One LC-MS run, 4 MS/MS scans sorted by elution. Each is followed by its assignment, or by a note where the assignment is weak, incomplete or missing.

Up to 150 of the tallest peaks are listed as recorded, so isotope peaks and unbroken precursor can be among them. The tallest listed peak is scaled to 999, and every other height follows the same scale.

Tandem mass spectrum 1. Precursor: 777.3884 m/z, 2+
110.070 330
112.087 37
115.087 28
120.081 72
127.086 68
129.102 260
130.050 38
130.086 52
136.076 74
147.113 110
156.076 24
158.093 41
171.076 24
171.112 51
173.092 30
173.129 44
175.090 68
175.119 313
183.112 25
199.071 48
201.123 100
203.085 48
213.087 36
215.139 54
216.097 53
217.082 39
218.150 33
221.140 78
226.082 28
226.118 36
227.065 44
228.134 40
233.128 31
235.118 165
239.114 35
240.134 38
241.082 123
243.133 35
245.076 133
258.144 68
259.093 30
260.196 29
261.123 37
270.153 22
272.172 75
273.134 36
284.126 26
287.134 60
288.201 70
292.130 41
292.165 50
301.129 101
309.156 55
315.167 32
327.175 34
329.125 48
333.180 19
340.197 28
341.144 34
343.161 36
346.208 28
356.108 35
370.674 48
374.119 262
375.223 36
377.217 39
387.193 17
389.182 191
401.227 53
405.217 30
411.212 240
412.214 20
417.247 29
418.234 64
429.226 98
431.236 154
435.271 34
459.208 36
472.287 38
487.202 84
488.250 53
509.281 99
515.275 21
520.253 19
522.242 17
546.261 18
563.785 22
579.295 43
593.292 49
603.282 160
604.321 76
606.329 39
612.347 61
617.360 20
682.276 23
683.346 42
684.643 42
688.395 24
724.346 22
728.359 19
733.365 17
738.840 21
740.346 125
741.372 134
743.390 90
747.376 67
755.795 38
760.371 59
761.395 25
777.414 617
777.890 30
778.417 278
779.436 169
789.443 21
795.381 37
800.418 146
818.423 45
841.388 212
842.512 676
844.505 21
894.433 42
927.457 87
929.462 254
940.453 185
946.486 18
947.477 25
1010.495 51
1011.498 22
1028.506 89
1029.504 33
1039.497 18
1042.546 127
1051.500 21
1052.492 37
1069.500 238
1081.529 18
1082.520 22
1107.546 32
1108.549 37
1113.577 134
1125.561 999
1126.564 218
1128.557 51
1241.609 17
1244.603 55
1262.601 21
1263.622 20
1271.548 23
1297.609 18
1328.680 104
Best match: KYHPTWHC[Carbamidomethyl]IVGR, probable, 90%
Theoretical neutral mass: 1552.7721 Da
Precursor error: -6.4 ppm
Measured neutral mass: 1552.762 Da
Order not fixed by the main ion series: K1-Y2, C8-G11
Assigned peaks:
110.070 Imm-H
112.087 Imm-R-NH3
136.076 Imm-Y
158.093 y1-NH3+
175.119 y1+
292.165 b2+
401.227 a3+
411.212 b3-H2O+
412.214 b3-H2O+ M+1
429.226 b3+
522.242 HPTW internal
603.282 b9-H2O++
604.321 y5+
682.276 PTWHC[Carbamidomethyl] internal
724.346 y6-NH3+
741.372 y6+
927.457 y7+
1010.495 y8-H2O+
1011.498 y8-H2O+ M+1
1028.506 y8+
1029.504 y8+ M+1
1107.546 y9-H2O+
1108.549 y9-H2O+ M+1
1125.561 y9+
1126.564 y9+ M+1
1244.603 y10-H2O+

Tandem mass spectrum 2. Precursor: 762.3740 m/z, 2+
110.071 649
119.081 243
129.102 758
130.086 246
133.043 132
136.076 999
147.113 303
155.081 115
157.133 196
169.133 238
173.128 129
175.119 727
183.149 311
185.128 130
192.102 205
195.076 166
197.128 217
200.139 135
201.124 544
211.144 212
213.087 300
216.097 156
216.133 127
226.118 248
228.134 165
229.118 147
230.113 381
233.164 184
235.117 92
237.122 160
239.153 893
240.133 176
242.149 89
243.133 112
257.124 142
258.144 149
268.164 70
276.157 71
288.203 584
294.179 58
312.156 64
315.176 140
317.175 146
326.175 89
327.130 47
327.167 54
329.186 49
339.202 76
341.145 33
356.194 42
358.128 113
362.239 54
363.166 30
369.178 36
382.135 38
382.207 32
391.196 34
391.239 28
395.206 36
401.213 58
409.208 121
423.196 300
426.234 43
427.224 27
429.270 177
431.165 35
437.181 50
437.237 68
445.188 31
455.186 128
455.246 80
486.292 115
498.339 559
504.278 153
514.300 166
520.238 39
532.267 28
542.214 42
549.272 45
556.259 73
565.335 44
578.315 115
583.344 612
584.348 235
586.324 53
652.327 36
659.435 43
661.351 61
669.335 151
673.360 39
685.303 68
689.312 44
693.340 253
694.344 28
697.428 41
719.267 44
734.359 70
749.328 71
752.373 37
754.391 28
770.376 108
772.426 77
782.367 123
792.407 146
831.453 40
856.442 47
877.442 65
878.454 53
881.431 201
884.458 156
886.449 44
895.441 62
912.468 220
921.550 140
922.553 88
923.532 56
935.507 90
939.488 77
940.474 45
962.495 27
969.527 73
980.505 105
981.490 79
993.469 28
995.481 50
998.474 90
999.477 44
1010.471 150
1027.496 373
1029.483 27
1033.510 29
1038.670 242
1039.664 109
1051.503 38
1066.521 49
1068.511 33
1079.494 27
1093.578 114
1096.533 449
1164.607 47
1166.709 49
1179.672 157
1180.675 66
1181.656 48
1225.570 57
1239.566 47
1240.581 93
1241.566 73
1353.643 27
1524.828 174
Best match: GAAC[Carbamidomethyl]ALVVYDITDR, possible, 60%; or none of these, possible, 40%
Measured neutral mass: 1522.733 Da
Assigned peaks:
133.043 Imm-C(cam)
136.076 Imm-Y
175.119 y1+
391.196 y3+
504.278 y4+
782.367 y6+
881.431 y7+
962.495 y8-H2O+
980.505 y8+
1093.578 y9+

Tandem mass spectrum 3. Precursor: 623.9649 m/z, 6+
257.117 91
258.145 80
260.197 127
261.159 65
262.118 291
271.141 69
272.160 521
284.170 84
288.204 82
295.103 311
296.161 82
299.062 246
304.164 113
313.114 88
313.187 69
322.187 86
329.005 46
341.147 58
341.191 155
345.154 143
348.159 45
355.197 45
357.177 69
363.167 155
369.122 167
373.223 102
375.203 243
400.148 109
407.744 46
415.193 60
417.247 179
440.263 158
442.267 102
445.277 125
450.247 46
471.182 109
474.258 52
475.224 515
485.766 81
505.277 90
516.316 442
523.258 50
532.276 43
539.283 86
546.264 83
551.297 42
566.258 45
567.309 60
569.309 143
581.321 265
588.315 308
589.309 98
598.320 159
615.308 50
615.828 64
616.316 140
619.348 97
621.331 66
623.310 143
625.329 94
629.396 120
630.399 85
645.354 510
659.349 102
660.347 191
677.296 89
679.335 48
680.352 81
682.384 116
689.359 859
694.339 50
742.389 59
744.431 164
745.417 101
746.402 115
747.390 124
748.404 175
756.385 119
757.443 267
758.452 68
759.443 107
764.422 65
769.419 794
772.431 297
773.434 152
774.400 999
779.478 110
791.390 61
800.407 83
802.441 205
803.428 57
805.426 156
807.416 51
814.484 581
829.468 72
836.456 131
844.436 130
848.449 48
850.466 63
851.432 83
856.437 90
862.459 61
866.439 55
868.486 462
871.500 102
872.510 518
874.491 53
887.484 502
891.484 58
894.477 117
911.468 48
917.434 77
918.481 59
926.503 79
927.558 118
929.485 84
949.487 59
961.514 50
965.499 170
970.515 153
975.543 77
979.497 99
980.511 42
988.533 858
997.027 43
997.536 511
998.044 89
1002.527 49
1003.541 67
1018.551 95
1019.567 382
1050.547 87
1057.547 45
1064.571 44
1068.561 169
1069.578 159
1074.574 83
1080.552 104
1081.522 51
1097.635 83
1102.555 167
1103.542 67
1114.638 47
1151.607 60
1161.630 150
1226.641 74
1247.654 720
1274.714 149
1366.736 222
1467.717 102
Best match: NADM[Oxidation]SEEM[Oxidation]QEDAIHIAAGAIDKHDLEKDIAANIK, probable, 90%
Theoretical neutral mass: 3737.7513 Da
Precursor error: -1.5 ppm
Measured neutral mass: 3737.746 Da
Order not fixed by the main ion series: N1-I13, H14-I15, A17-I20, D21-K22, H23-D24, L25-E26, A31-N32, I33-K34
Assigned peaks:
260.197 y2+
445.277 y4+
471.182 b5-CH4SO+
516.316 y5+
629.396 y6+
630.399 y6+ M+1
744.431 y7+
748.404 y21+++
805.426 y14++
872.510 y8+
961.514 y18++
988.533 y19-NH3++
997.027 y19++
1097.635 y10-NH3+
1114.638 y10+
1366.736 y12+

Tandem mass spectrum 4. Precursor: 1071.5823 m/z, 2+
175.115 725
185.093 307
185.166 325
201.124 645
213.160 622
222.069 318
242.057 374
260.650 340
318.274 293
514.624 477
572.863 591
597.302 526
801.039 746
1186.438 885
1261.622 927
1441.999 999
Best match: LVIVTGANIGC[Carbamidomethyl]GLELSGELAR, possible, 50%; or none of these, possible, 50%
Measured neutral mass: 2141.150 Da
Assigned peaks:
185.166 a2+
213.160 b2+
1261.622 y12+

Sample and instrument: The material is from Schistosoma mansoni. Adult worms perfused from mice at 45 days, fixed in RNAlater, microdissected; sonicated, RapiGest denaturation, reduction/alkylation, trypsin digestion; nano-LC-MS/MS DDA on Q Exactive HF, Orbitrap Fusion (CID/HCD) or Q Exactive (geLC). The sample: material: male posterior third (back end); time: adult, 45 days after mouse infection; sex: male. The protein sample was treated with trypsin for digestion.